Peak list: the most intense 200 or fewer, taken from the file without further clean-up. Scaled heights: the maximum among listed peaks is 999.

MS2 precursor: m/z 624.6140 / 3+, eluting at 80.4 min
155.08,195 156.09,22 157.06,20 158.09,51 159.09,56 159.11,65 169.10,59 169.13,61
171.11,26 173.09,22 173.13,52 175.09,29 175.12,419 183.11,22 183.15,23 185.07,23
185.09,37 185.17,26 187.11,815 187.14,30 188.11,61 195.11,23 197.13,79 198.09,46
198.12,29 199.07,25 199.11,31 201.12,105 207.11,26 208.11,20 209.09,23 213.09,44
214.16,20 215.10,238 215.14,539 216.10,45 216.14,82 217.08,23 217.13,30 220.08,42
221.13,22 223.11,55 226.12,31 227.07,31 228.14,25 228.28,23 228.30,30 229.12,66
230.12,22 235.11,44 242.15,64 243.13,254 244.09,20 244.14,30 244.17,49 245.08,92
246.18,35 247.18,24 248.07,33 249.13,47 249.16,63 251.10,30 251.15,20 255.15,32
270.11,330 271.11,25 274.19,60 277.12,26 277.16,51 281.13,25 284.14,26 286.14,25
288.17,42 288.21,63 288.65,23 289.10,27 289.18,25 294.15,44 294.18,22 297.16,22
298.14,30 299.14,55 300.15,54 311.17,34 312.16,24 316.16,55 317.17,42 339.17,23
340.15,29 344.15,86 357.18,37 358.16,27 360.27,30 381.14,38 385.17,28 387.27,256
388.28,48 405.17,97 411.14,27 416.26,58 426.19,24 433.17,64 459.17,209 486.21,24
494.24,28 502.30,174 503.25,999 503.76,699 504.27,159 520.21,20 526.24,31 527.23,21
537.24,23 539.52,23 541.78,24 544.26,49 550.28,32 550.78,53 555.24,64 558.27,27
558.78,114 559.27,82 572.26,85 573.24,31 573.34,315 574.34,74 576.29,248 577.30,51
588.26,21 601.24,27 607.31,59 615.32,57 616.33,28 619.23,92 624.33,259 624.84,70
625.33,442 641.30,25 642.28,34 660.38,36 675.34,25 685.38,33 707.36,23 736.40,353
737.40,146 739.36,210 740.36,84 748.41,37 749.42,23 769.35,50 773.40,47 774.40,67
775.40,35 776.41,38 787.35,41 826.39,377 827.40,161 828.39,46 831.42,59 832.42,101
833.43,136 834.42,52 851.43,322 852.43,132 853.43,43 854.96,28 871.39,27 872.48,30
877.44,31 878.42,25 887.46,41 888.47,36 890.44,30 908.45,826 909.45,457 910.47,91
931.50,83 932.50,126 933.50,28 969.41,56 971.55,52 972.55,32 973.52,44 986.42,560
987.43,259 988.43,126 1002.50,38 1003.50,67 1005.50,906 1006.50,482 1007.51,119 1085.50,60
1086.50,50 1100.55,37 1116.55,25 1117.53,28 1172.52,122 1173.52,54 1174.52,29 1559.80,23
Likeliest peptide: DVEDLQSVC[+57.0215]SYC[+57.0215]QLR [99%]
Modifications: carbamidomethylation on C9 and carbamidomethylation on C12 | Chemical formula: C76H122N22O29S2 | Mass error: +0.7 ppm | Share of listed intensity explained: 25% | Bond coverage: 13 of 14 | Order not shown by the fragments: D1-V2
Fragment matches: y1 (175.12), y2 (288.21), y3 (416.26), y4 (576.29), y4++ (288.65), y5 (739.36), y6 (826.39), y7 (986.42), y8 (1085.50), y9 (1172.52), b2 (215.10), b3 (344.15), b4 (459.17), b5 (572.26), b7 (787.35), y1-NH3 (158.09), y4-NH3 (559.27), y10-NH3++ (642.28), b7-H2O (769.35), a2 (187.11), a5 (544.26), internal-EDL-H2O (340.15), internal-DLQ (357.18), internal-EDL (358.16), internal-C[+57.0215]SY (411.14), a2 isotope (188.11), y4 isotope (577.30), y5 isotope (740.36), y6 isotope (827.40), y6 2nd isotope (828.39), y7 isotope (987.43), y7 2nd isotope (988.43), y8 isotope (1086.50), y9 isotope (1173.52)
Probably mixed in: LEPGDYADLVR, charge 2, m/z 624.32; its peaks: b2 (243.13), y2 (274.19), y3 (387.27), y4 (502.30), y5 (573.34), y6 (736.40), y7 (851.43), y8 (908.45), y9 (1005.50)

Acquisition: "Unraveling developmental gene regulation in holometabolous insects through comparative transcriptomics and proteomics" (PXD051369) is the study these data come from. The origin of the sample is Bombyx mori. Sample details: material: whole animal; time: pupa, day 3 post-pupation; stage: pupa. The protease here was trypsin. Acquisition details: instrument Orbitrap Exploris 480, fragmentation HCD.